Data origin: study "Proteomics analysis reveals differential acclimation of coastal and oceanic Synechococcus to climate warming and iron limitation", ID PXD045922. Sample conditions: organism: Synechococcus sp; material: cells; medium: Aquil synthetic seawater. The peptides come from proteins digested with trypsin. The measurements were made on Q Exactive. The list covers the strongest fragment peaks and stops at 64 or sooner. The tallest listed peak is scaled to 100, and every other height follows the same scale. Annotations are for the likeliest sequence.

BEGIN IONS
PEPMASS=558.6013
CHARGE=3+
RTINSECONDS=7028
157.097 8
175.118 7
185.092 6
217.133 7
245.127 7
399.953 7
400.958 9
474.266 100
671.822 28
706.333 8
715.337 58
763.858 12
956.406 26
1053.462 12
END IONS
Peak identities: 175.118 -> y1 +R, 474.266 -> y4 +PTT, 671.822 -> y12++, 715.337 -> y13++ +S, 763.858 -> y14++ +P, 245.127 -> b2 +FP, 706.333 -> y13-H2O++, 217.133 -> a2, 157.097 -> internal PS-CO, 185.092 -> internal PS
Interpretation: FPSFSQGLAQDPTTR plus a sodium ion in place of a proton (+21.982 Da), site not determined, probability 40%
Neutral mass: 1672.782 Da